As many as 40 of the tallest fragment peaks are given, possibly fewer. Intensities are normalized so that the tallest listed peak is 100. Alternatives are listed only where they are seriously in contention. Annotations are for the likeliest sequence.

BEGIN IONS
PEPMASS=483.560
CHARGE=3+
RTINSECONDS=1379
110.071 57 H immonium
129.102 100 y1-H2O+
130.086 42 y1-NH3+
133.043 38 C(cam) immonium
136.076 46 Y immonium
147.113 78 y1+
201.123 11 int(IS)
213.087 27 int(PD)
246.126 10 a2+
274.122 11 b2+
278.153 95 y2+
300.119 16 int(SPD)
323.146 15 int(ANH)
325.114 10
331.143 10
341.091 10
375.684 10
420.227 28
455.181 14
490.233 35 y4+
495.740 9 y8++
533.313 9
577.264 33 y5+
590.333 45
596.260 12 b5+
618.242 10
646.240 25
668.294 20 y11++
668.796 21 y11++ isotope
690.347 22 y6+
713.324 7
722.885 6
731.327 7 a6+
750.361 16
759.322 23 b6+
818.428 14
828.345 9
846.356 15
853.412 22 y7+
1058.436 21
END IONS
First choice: IC[Carbamidomethyl]ANHYISPDMK, probability 99%
Theoretical neutral mass: 1447.6588 Da; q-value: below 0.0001; Taxon: Homo sapiens; Residues the ladder does not order: A3-N4, P9-D10

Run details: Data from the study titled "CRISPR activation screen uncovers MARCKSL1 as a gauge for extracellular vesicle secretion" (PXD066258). The sample is from Homo sapiens. Enzyme: trypsin. Ions fragmented via HCD.